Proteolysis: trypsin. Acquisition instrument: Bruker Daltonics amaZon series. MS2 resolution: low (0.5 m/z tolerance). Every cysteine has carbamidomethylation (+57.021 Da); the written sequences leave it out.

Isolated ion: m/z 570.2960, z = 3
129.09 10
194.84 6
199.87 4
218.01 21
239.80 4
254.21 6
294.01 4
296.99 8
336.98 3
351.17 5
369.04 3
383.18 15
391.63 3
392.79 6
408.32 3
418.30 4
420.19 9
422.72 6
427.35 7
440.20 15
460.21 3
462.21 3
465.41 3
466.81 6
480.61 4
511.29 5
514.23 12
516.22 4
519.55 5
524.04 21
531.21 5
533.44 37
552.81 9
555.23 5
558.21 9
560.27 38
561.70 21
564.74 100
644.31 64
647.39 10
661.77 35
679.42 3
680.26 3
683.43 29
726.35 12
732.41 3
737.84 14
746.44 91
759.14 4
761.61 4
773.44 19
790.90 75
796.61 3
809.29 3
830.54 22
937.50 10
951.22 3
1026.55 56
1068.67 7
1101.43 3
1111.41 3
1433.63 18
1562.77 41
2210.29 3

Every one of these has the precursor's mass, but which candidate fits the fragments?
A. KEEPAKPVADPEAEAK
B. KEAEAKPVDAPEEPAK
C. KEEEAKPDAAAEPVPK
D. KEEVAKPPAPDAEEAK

Which one? A, KEEPAKPVADPEAEAK. Number of matched b and y ions: 18 for A, 7 for B, 11 for C and 12 for D.

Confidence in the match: very high, 99%
Annotation: y2+ +AK = 218.01 | y4+ +AE = 418.30 | y6+ +PE = 644.31 | y8+ +AD = 830.54 | y9++ +V = 465.41 | y10+ +P = 1026.55 | y10++ = 514.23 | y13++ +PAK = 661.77 | y14++ +E = 726.35 | y15++ +E = 790.90 | b5+ = 555.23 | b6+ +K = 683.43 | b8++ +PV = 440.20 | b10++ +AD = 533.44 | b14++ = 746.44 | b15+ +A = 1562.77 | y1-H2O+ = 129.09 | b9-H2O++ = 466.81 | b14-NH3++ or b14-H2O++ = 737.84 | prec-H2O+++ = 564.74